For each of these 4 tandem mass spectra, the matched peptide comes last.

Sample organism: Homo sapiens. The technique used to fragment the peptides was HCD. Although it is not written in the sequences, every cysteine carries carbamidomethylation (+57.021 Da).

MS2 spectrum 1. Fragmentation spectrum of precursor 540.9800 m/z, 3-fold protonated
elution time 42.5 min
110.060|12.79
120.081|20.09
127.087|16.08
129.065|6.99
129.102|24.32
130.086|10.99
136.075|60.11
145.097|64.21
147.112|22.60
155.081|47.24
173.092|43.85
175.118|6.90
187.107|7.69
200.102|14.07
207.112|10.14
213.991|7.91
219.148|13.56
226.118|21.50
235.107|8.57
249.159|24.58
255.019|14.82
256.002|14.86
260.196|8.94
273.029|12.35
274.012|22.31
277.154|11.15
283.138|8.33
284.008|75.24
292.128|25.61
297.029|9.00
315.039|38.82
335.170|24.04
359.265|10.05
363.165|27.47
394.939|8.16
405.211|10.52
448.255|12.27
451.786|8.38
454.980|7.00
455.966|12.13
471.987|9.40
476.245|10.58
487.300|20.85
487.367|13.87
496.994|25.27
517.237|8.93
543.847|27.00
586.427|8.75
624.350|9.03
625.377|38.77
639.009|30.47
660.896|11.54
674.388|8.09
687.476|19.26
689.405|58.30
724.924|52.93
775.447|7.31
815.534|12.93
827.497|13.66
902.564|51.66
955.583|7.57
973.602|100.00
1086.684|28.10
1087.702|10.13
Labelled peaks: 129.065 -> internal-AG; 136.075 -> imm Y; 145.097 -> a2; 155.081 -> b2-H2O; 173.092 -> b2; 200.102 -> internal-AGA; 207.112 -> internal-AY-CO; 226.118 -> b3-H2O; 235.107 -> internal-AY; 249.159 -> internal-YI-CO; 277.154 -> internal-YI; 283.138 -> b4-H2O; 292.128 -> internal-GAY; 359.265 -> y3; 363.165 -> internal-AGAY; 405.211 -> internal-GAYI; 451.786 -> y8++; 487.300 -> y9++; 517.237 -> b6-H2O; 543.847 -> y10++; 586.427 -> y5; 625.377 -> y11++; 660.896 -> y12++; 687.476 -> y6; 689.405 -> y13++; 724.924 -> y14++; 775.447 -> y15++; 815.534 -> y7; 902.564 -> y8; 955.583 -> y9-H2O; 973.602 -> y9; 1086.684 -> y10
Peptide call: ATAGAYIASQTVKKVI - very strong, 99%

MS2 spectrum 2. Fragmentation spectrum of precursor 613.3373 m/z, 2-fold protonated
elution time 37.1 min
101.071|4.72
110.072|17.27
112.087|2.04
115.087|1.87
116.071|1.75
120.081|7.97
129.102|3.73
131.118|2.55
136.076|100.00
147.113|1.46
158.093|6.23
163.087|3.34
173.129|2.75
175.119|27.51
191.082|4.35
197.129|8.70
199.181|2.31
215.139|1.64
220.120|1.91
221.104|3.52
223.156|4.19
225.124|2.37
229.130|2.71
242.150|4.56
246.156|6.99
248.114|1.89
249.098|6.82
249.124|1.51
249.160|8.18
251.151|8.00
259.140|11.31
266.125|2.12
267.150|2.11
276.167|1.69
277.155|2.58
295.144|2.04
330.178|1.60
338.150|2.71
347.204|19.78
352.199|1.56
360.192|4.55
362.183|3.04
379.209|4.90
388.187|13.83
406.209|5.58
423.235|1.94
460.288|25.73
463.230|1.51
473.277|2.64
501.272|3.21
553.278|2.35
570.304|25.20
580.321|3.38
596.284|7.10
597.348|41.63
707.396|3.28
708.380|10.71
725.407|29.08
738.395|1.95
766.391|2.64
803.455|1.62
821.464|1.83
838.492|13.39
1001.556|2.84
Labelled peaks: 101.071 -> imm Q; 110.072 -> imm H; 112.087 -> imm R-NH3; 136.076 -> imm Y; 158.093 -> y1-NH3; 175.119 -> y1; 197.129 -> a2; 215.139 -> internal-LT; 223.156 -> internal-HL-CO; 225.124 -> b2; 229.130 -> y2-NH3; 242.150 -> internal-LQ; 246.156 -> y2; 249.160 -> internal-LY-CO; 251.151 -> internal-HL; 266.125 -> internal-QH; 277.155 -> internal-LY; 330.178 -> y3-NH3; 347.204 -> y3; 352.199 -> internal-HLT; 360.192 -> a3; 379.209 -> internal-LQH; 388.187 -> b3; 423.235 -> internal-HLTA; 460.288 -> y4; 473.277 -> a4; 501.272 -> b4; 580.321 -> y5-NH3; 597.348 -> y5; 707.396 -> y6-H2O; 708.380 -> y6-NH3; 725.407 -> y6; 738.395 -> a6; 766.391 -> b6; 821.464 -> y7-NH3; 838.492 -> y7; 1001.556 -> y8
Peptide call: (-17.03)-QLYLQHLTAR - very strong, 99%

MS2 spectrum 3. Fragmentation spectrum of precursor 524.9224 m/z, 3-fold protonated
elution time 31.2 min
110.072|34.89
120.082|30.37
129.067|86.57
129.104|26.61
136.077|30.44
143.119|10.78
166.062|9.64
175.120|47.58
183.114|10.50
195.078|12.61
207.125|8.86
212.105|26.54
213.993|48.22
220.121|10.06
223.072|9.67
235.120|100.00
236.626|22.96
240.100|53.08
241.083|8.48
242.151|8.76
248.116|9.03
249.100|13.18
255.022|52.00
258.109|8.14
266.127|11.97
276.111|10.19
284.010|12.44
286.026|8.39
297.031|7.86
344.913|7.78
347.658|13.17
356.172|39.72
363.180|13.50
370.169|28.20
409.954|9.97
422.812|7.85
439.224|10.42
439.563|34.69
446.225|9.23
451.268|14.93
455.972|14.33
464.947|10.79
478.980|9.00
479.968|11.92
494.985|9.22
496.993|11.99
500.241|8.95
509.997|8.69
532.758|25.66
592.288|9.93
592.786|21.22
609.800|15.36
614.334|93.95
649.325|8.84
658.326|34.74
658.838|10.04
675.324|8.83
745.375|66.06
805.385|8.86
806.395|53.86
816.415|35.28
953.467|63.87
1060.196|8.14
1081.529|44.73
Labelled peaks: 110.072 -> imm H; 136.077 -> imm Y; 175.120 -> y1; 240.100 -> b2-H2O; 241.083 -> b2-NH3; 258.109 -> b2; 363.180 -> internal-QPH; 370.169 -> b6-H2O++; 451.268 -> y3; 500.241 -> internal-PHQH; 532.758 -> y8-NH3++; 609.800 -> y9++; 614.334 -> y4; 658.326 -> y10++; 745.375 -> y5; 816.415 -> y6; 953.467 -> y7; 1081.529 -> y8
Peptide call: EQPHQHAMYYLR - very strong, 99%

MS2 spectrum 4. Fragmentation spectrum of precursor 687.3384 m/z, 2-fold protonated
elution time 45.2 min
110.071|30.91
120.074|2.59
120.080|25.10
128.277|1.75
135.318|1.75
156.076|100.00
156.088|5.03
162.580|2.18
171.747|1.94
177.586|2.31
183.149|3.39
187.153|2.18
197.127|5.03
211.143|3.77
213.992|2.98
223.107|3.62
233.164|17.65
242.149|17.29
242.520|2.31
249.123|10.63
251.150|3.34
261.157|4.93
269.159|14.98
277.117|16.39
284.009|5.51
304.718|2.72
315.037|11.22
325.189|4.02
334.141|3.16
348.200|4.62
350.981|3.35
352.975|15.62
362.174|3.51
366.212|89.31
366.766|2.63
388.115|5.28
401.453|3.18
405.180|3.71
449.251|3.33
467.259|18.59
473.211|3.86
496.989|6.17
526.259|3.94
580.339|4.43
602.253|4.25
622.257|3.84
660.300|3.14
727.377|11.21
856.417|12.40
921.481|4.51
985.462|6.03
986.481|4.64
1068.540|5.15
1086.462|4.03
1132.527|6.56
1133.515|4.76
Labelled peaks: 110.071 -> imm H; 120.080 -> imm F; 156.076 -> y1; 183.149 -> internal-PL-CO; 211.143 -> internal-PL; 233.164 -> internal-IF-CO; 242.149 -> b3; 249.123 -> internal-FE-CO; 251.150 -> y2-H2O; 261.157 -> internal-IF; 269.159 -> y2; 277.117 -> internal-FE; 348.200 -> y3-H2O; 362.174 -> internal-M(+15.99)LT; 366.212 -> y3; 449.251 -> y4-H2O; 467.259 -> y4; 580.339 -> y5; 727.377 -> y6; 856.417 -> y7; 985.462 -> y8; 1132.527 -> y9
Peptide call: GAIFEEM(+15.99)LTPLH - very strong, 99%